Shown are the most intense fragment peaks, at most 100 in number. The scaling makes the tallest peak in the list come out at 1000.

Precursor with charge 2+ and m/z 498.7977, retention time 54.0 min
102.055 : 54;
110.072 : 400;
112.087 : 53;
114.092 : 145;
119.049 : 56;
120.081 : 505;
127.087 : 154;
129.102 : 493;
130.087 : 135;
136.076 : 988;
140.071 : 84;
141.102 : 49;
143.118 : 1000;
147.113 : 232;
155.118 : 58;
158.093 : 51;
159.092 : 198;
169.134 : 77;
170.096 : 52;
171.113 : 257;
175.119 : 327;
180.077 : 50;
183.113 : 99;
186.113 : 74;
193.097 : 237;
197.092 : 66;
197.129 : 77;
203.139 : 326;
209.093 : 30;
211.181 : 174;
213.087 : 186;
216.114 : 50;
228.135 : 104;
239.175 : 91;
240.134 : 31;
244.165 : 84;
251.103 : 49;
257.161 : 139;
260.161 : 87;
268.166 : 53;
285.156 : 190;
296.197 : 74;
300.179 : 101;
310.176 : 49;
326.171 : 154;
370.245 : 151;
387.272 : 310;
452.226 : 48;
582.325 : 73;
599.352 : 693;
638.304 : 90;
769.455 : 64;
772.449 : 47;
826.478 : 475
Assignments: [(112.087, "immonium R-NH3"), (143.118, "a2"), (158.093, "y1-NH3"), (171.113, "b2"), (175.119, "y1"), (228.135, "b3"), (257.161, "y2-NH3"), (268.166, "int GLP"), (285.156, "b4"), (300.179, "y5²⁺"), (326.171, "int LPD"), (370.245, "y3-NH3"), (387.272, "y3"), (582.325, "y5-NH3"), (599.352, "y5"), (769.455, "y7"), (826.478, "y8")]
Rank 1: GLGGLPDIVR
ID confidence: 0.99
Elemental formula: C44H77N13O13; Precursor mass error: +4.5 ppm; Intensity explained: 42%; Bonds covered: 6 of 9; Organism: Equus caballus; Measured neutral mass: 995.581 Da; Order not fixed by the main ion series: G1-L2, P6-D7, I8-V9

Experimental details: The biological source of the sample is Equus caballus. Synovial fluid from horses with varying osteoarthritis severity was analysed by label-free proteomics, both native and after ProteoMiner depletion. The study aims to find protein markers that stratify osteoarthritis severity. Recorded for this sample: material: synovial fluid; extract: ProteoMiner depleted. Peptides were generated by digestion with trypsin. Instrument = Q Exactive.